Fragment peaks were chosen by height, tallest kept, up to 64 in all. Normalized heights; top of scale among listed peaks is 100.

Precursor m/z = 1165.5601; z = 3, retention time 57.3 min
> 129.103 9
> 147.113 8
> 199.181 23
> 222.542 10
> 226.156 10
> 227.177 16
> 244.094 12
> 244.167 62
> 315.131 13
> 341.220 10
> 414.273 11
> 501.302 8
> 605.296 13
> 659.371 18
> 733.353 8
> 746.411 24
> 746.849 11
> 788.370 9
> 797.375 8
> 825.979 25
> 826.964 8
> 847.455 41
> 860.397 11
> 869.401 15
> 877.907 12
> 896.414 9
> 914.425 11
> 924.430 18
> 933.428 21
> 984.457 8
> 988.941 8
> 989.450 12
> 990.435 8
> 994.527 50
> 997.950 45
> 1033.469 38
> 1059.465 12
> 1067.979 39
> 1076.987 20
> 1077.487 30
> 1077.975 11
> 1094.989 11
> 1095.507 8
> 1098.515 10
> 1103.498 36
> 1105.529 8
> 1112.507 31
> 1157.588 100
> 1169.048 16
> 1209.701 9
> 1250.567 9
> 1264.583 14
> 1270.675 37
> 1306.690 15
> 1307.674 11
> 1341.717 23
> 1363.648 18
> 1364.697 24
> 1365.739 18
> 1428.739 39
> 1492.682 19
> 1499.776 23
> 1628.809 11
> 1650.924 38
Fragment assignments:
1157.59  y11
244.17  y2
994.53  y10
997.95  b18^2
847.46  y9
1067.98  b20-H2O^2
1428.74  y14
1033.47  b19^2
1270.68  y12
1103.50  b21-H2O^2
1112.51  b21^2
1077.49  b20^2+i
746.41  y8
1341.72  y13
199.18  a2
1499.78  y15
933.43  b17^2
1076.99  b20^2
1492.68  b13
659.37  y7
1363.65  b12
924.43  b17-H2O^2
227.18  b2
1169.05  b22^2
869.40  b16^2
1264.58  b11
315.13  int NEA
989.45  b18-NH3^2
244.09  int NE
1628.81  y16
746.85  b13^2
414.27  y4
860.40  b16-H2O^2
341.22  b3
226.16  y2-H2O
129.10  y1-H2O
788.37  b14-H2O^2
1250.57  b23^2
501.30  y5
797.38  b14^2
147.11  y1
988.94  b18-H2O^2
Peptide call: LLNEASTTHHC[Carbamidomethyl]VETGSQEASAIYFTSGTSGLPK at M+1
Confidence: highly likely, 90%
Close rivals: n/a
Modifications: carbamidomethylation on C11
Chemical formula: C149H233N41O54S
Calculated monoisotopic mass: 3492.6467 Da
Matched intensity: 77%
Neutral mass: 3493.658 Da (M+1 peak)
Order not fixed by the main ion series: E4-C11, G15-S16, G27-T28, G30-L31

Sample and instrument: Species: Homo sapiens. Sample conditions: material: liver tissue; method: LC-MS/MS, Q Exactive HF. The digest was prepared with trypsin. Fragmentation used: HCD.